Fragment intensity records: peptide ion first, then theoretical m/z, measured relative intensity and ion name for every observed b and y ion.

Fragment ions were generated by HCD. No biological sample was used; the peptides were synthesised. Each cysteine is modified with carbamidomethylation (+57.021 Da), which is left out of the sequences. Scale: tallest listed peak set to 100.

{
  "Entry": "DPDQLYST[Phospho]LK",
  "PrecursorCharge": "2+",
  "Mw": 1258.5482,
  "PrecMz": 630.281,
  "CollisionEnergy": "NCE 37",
  "peak_mz": [147.11, 213.09, 260.20, 328.11, 456.17, 524.24, 528.24, 569.26, 691.31, 732.32, 804.39, 1047.48],
  "height": [66, 100, 50, 74, 51, 12, 13, 31, 30, 11, 22, 10],
  "ann": ["y1", "b2", "y2", "b3", "b4", "y8²⁺", "y4", "b5", "y5", "b6", "y6", "y8"]
}

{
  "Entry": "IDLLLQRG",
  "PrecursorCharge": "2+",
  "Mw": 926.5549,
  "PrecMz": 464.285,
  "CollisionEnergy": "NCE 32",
  "peak_mz": [229.12, 232.14, 342.20, 360.20, 455.29, 473.28, 586.37, 699.45, 814.48],
  "height": [44, 5, 25, 24, 4, 100, 75, 78, 78],
  "ann": ["b2", "y2", "b3", "y3", "b4", "y4", "y5", "y6", "y7"]
}

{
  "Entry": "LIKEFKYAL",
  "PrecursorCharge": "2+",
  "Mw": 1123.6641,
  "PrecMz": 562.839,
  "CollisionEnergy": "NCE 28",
  "peak_mz": [132.10, 203.14, 227.18, 355.27, 366.20, 449.76, 461.77, 484.31, 494.30, 497.29, 506.30, 631.38, 641.37, 759.48, 770.41, 898.50, 922.54, 993.58, 1011.59],
  "height": [11, 15, 25, 3, 5, 100, 5, 10, 7, 21, 26, 6, 20, 8, 33, 87, 8, 7, 8],
  "ann": ["y1", "y2", "b2", "b3", "y3", "y7²⁺", "b7²⁺", "b4", "y4", "b8²⁺", "y8²⁺", "b5", "y5", "b6", "y6", "y7", "b7", "b8", "y8"]
}

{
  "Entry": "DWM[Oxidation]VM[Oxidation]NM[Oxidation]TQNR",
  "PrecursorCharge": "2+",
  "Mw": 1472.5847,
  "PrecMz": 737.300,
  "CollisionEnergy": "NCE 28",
  "peak_mz": [175.12, 289.16, 302.11, 417.22, 449.15, 463.69, 518.27, 548.22, 586.75, 665.30, 679.79, 695.25, 779.35, 809.30, 926.38, 956.33, 1025.45, 1172.49],
  "height": [18, 39, 29, 28, 91, 7, 45, 25, 58, 20, 16, 13, 66, 5, 100, 9, 92, 19],
  "ann": ["y1", "y2", "b2", "y3", "b3", "y7²⁺", "y4", "b4", "y9²⁺", "y5", "y10²⁺", "b5", "y6", "b6", "y7", "b7", "y8", "y9"]
}

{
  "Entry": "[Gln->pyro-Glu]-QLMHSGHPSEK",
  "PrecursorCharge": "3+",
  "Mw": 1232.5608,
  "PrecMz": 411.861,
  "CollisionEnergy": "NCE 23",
  "peak_mz": [147.11, 225.12, 230.62, 276.16, 299.15, 327.66, 356.16, 363.19, 371.18, 387.67, 436.20, 439.71, 460.24, 479.71, 493.22, 505.23, 544.23, 561.77, 580.25, 637.28, 654.32, 741.35, 774.34],
  "height": [20, 3, 100, 5, 8, 8, 4, 13, 55, 73, 2, 60, 87, 8, 11, 12, 26, 1, 4, 7, 1, 3, 18],
  "ann": ["y1", "b2", "y4²⁺", "y2", "y5²⁺", "y6²⁺", "b3", "y3", "y7²⁺", "b7²⁺", "b8²⁺", "y8²⁺", "y4", "b9²⁺", "b4", "y9²⁺", "b10²⁺", "y10²⁺", "b5", "b6", "y6", "y7", "b7"]
}

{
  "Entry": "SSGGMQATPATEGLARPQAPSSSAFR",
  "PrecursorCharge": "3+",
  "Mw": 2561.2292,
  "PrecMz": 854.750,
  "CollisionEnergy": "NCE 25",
  "peak_mz": [289.11, 420.15, 548.21, 602.32, 619.25, 637.83, 720.30, 722.89, 787.41, 837.93, 873.45, 921.98, 972.50, 1008.02, 1047.52, 1072.05, 1137.57],
  "height": [3, 6, 6, 1, 7, 1, 9, 4, 2, 3, 2, 100, 44, 41, 2, 22, 2],
  "ann": ["b4", "b5", "b6", "y11²⁺", "b7", "y12²⁺", "b8", "y14²⁺", "y15²⁺", "y16²⁺", "y17²⁺", "y18²⁺", "y19²⁺", "y20²⁺", "y10", "y21²⁺", "y22²⁺"]
}

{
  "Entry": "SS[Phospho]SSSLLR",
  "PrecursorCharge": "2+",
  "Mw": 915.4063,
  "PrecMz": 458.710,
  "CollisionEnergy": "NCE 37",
  "peak_mz": [175.12, 255.04, 288.20, 401.29, 488.32, 575.35, 662.38],
  "height": [57, 4, 29, 35, 79, 100, 26],
  "ann": ["y1", "b2", "y2", "y3", "y4", "y5", "y6"]
}

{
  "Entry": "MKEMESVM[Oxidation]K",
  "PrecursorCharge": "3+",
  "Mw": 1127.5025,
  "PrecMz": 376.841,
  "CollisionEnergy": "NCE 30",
  "peak_mz": [147.11, 240.63, 260.14, 294.15, 389.19, 393.22, 480.25, 499.24, 520.23, 609.29, 740.33, 869.37],
  "height": [35, 12, 14, 100, 35, 40, 79, 35, 13, 18, 12, 15],
  "ann": ["y1", "y4²⁺", "b2", "y2", "b3", "y3", "y4", "y8²⁺", "b4", "y5", "y6", "y7"]
}